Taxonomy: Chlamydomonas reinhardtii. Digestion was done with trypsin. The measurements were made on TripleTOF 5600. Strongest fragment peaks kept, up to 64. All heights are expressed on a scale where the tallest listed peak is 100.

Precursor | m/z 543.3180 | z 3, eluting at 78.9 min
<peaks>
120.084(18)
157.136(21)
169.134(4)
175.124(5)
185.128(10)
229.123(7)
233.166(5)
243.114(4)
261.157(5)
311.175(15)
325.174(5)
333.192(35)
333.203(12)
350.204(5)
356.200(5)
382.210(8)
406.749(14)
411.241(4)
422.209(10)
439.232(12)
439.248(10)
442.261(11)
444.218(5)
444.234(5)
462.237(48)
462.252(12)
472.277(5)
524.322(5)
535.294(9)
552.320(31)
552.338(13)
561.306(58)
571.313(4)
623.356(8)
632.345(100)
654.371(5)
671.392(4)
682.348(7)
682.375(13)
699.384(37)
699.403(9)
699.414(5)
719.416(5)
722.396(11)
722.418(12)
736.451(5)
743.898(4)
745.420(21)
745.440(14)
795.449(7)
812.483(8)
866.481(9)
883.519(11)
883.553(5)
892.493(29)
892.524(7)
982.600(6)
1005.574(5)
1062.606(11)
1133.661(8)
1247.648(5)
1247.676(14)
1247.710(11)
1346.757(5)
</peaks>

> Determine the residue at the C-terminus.
The residue is arginine (R).

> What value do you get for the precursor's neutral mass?
1626.932 Da, which is the difference m/z − 1.00728 multiplied by 3.

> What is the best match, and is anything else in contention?
AIPVNAGIFLAVEGTR 0.99

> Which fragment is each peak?
y3 +GTR (333.19), y4 +E (462.24), y5 +V (561.31), y6 +A (632.35), y7 +L (745.42), y8 +F (892.49), y9 +I (1005.57), y10 +G (1062.61), y11 +A (1133.66), y12 +N (1247.68), y13 +V (1346.76), y14^2+ +P (722.40), b2 +AI (185.13), b7 (623.36), b8 +I (736.45), b9 +F (883.52), y4-H2O (444.22), b8-NH3 (719.42), b9-NH3 (866.48), a2 (157.14), internal VE (229.12), internal PVN (311.18), internal PVNA (382.21), internal PVNAG (439.23), internal PVNAGI (552.32), imm F (120.08)